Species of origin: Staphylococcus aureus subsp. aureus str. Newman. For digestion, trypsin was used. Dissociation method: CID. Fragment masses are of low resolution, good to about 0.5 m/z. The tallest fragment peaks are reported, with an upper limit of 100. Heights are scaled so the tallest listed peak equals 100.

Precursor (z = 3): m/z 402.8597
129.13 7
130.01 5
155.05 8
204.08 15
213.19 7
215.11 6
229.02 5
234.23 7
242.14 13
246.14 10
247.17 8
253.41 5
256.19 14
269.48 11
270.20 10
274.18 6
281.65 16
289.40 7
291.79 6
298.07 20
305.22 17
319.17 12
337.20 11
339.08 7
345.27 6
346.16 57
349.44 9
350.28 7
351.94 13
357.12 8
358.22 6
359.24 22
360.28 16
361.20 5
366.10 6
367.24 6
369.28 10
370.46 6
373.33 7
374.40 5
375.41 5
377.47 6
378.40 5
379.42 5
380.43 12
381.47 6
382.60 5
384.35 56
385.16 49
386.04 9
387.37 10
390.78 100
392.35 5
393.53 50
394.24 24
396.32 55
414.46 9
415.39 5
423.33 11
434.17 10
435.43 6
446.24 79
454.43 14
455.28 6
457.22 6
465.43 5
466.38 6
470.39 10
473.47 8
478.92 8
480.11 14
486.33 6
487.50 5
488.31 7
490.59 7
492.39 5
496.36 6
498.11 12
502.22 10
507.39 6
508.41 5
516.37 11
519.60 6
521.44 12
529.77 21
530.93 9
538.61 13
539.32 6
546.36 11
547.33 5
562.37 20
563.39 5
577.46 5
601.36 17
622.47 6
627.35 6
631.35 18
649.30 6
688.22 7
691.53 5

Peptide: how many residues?
10 amino acid residues.

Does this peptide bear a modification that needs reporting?
None to report.

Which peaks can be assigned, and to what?
204.08 [y2 +GK], 319.17 [y3 +D], 434.17 [y4 +D], 562.37 [y5 +K], 281.65 [y5^2+], 346.16 [y6^2+ +E], 446.24 [y8^2+ +SL], 516.37 [b4], 387.37 [b6^2+ +EK], 502.22 [b8^2+ +DD], 298.07 [b2-18 or y8^3+], 563.39 [y5 isotope]

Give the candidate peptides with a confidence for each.
EWSLEKDDGK
Assignment confidence: secure, 99%
Runners-up: none found

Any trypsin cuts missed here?
1: after K6.